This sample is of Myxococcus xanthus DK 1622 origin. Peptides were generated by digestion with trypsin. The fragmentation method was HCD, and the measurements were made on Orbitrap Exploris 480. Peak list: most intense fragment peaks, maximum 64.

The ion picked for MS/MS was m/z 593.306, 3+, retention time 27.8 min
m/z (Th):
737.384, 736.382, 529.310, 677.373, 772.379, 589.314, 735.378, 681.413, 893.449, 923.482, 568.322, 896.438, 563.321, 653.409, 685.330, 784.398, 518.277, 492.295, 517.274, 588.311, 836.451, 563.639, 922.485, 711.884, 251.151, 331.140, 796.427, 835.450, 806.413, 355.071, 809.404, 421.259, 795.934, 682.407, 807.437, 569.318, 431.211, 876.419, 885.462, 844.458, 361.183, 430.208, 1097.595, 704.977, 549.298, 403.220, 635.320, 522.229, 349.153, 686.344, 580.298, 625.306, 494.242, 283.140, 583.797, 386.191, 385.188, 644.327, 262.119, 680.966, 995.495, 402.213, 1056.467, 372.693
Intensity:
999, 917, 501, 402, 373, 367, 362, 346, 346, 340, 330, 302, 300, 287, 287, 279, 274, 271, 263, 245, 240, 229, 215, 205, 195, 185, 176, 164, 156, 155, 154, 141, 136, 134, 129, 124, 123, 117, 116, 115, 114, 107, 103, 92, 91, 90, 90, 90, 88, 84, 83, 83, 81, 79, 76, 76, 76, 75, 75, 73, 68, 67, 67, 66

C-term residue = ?
Arginine, R.

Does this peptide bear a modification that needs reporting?
No modifications to list.

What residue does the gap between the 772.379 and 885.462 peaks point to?
Gap 113.083: leucine or isoleucine (L/I), residue mass 113.084.

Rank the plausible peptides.
IHPGYGFLSENAAFVR [0.99]

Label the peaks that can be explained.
[(677.373, "y6"), (772.379, "b7"), (893.449, "y8"), (492.295, "y4"), (251.151, "b2"), (806.413, "y7"), (421.259, "y3"), (876.419, "y8-NH3"), (885.462, "b8"), (625.306, "b6")]

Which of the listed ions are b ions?
b2, b6, b7 and b8.

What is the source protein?
Propionyl-CoA carboxylase, alpha subunit (pccA, Q1DDA2), residues 80 to 95.

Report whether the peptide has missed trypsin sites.
No site was missed.